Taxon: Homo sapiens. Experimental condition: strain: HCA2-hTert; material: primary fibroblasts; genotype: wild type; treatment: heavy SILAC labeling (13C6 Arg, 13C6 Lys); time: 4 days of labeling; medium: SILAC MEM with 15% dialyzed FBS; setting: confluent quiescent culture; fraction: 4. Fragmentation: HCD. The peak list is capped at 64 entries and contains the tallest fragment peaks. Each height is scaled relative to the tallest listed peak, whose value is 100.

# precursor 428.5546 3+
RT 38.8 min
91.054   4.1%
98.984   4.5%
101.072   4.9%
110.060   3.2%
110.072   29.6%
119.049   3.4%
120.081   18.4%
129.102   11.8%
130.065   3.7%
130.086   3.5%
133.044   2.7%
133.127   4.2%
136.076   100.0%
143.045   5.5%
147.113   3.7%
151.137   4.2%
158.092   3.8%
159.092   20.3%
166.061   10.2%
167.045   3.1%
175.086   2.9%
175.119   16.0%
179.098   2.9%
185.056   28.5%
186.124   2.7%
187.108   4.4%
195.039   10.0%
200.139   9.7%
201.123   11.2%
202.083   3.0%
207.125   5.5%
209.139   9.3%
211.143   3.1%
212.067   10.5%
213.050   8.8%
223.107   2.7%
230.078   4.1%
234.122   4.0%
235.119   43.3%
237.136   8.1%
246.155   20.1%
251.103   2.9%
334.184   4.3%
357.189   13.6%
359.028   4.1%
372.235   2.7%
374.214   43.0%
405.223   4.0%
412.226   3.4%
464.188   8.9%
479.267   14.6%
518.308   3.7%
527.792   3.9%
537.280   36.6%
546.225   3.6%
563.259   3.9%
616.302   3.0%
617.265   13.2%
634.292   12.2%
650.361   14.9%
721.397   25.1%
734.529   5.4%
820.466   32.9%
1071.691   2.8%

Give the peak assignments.
- Y immonium, 136.076
- internal-PH, 235.119
- y(3), 374.214
- y(4), 537.280
- y(7), 820.466
- H immonium, 110.072
- y(6), 721.397
- y(2), 246.155
- y(1), 175.119
- y(5), 650.361
- y(8)^2+, 479.267
- y(3)-NH3, 357.189
- b(6)-NH3, 617.265
- b(6), 634.292
- b(2)-H2O, 212.067
- internal-HV-CO, 209.139
- b(4), 464.188
- b(2)-NH3, 213.050
- internal-HV, 237.136
- internal-PH-CO, 207.125
- Q immonium, 101.072
- internal-PHV, 334.184
- b(2), 230.078
- internal-PHVA, 405.223
- y(9)^2+, 527.792
- b(5), 563.259
- y(1)-NH3, 158.092
- internal-PHVAL, 518.308
- b(5)-NH3, 546.225
- a(2), 202.083
- y(3)-NH3^2+, 179.098

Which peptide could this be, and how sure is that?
{"DNPHVALYQAR": "confident"}

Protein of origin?
Hypoxia up-regulated protein 1 (HYOU1, Q9Y4L1), residues 109 to 119.

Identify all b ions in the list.
b2, b4, b5 and b6.

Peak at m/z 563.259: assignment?
m/z 563.259 represents b(5), namely the first 5 residues (DNPHV), charge 1+.